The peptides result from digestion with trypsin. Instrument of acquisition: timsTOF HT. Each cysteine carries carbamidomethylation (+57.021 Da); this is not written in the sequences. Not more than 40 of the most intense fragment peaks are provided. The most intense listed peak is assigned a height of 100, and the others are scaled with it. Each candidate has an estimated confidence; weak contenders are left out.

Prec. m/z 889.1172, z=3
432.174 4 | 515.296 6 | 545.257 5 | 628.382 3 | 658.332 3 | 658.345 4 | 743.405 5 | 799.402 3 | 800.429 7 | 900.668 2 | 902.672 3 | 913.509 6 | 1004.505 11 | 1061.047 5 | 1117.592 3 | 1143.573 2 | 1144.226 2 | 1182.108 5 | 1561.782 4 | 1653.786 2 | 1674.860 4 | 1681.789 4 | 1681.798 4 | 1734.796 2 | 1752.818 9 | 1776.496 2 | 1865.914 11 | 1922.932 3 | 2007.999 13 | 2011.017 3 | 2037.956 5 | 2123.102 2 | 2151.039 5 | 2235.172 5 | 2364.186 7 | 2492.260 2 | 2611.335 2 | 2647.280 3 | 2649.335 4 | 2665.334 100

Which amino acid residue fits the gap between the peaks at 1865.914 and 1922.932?
Here the gap is 57.018, a match for glycine (G) with its residue mass of 57.021.

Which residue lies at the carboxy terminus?
Arginine, written R.

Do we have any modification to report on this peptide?
No.

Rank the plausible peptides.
{"SSGAELLDAFIYHNYAIGDLPGSVR": 0.99}

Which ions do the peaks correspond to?
  432.174 b5
  515.296 y5
  545.257 b6
  628.382 y6
  658.345 b7
  743.405 y7
  800.429 y8
  913.509 y9
  1004.505 y18++
  1061.047 y19++
  1117.592 y20++
  1182.108 y21++
  1561.782 y14
  1653.786 a15
  1674.860 y15
  1681.789 b15
  1752.818 b16
  1865.914 b17
  1922.932 b18
  2007.999 y18
  2037.956 b19
  2151.039 b20
  2665.334 p